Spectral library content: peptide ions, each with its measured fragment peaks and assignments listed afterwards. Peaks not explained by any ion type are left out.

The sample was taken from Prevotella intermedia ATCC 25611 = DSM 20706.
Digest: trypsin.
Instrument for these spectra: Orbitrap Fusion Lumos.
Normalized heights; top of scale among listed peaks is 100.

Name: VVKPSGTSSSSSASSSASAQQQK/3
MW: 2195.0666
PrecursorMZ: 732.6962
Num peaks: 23
129.10 98 y1-H2O
147.11 14 y1
159.08 14 GT internal
171.15 19 a2
199.14 16 b2
228.17 11 VK internal
275.17 15 y2
385.22 11 y3-H2O
386.20 22 y3-NH3
403.23 11 y3
513.28 15 y4-H2O
514.26 13 y4-NH3
531.29 14 y4
602.33 45 y5
689.36 100 y6
743.36 12 y7-NH3
760.39 71 y7
847.43 88 y8
934.46 66 y9
999.48 12 y21^2+
1021.49 65 y10
1086.54 15 b12-H2O
1092.52 17 y11
Chance of being right: 99%

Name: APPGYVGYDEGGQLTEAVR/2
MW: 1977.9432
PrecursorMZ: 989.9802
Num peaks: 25
136.07 6 Imm-Y
141.10 53 a2
169.10 30 b2
175.12 9 y1
195.11 7 PP internal
252.13 10 PPG internal
318.15 17 PGY internal
345.22 14 y3
415.20 14 PPGY internal
458.24 10 a5
486.23 11 b5
514.27 12 PPGYV internal
557.31 11 y5-H2O
585.30 13 b6
688.40 7 y6
905.94 14 y17^2+
930.50 30 y9
954.46 76 y18^2+
1059.54 36 y10
1174.57 29 y11
1337.63 21 y12
1394.65 83 y13
1493.72 42 y14
1713.80 14 y16
1810.86 100 y17
Chance of being right: 99%

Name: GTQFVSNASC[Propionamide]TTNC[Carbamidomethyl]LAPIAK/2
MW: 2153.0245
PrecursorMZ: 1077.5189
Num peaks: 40
129.10 6 y1-H2O
130.09 4 y1-NH3
141.07 12 b2-H2O
147.11 9 y1
159.08 4 b2
183.15 9 PI-CO internal
200.14 5 y2-H2O
211.14 8 PI internal
218.15 32 y2
219.15 6 FV-CO internal
230.11 5 TQ internal
247.14 4 FV internal
248.14 7 QF-CO internal
269.12 33 b3-H2O
276.13 9 QF internal
282.18 14 LAP internal
287.14 31 b3
375.20 6 QFV internal
406.21 10 a4
416.19 5 b4-H2O
428.29 100 y4
434.20 23 b4
499.32 29 y5
505.28 5 a5
515.26 5 b5-H2O
533.27 7 b5
612.41 9 y6
772.44 10 y7
788.36 6 b8-NH3
805.38 6 b8
886.48 11 y8
987.53 10 y9
1088.58 12 y10
1262.62 13 y11
1349.65 27 y12
1420.69 15 y13
1534.73 7 y14
1604.74 6 y15-NH3
1621.76 30 y15
1720.83 6 y16
Chance of being right: 90%